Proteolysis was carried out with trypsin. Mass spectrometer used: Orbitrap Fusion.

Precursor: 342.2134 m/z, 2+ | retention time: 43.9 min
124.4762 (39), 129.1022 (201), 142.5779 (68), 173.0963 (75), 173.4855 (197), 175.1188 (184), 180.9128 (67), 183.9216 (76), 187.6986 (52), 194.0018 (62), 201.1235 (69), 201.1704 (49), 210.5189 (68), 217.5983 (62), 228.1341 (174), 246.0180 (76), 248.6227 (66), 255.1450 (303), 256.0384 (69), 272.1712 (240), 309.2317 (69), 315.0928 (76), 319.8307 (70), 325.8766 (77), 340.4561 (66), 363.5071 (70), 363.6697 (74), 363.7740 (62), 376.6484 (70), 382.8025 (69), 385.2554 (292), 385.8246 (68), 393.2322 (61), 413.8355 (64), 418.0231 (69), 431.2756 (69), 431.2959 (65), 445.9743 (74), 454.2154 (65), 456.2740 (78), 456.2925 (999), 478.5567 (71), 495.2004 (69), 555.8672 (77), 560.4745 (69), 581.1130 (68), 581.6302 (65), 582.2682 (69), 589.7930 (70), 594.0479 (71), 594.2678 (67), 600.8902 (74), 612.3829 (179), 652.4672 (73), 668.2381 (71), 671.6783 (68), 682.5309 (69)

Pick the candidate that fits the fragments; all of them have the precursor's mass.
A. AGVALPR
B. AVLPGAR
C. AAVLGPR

A
Matches among the b and y ions: 6 for A, 2 for B and 3 for C.

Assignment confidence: 0.98
Peaks accounted for:
- y1, 175.1188
- y2, 272.1712
- y3, 385.2554
- y4, 456.2925
- y6, 612.3829
- b3, 228.1341
- y2-NH3, 255.1450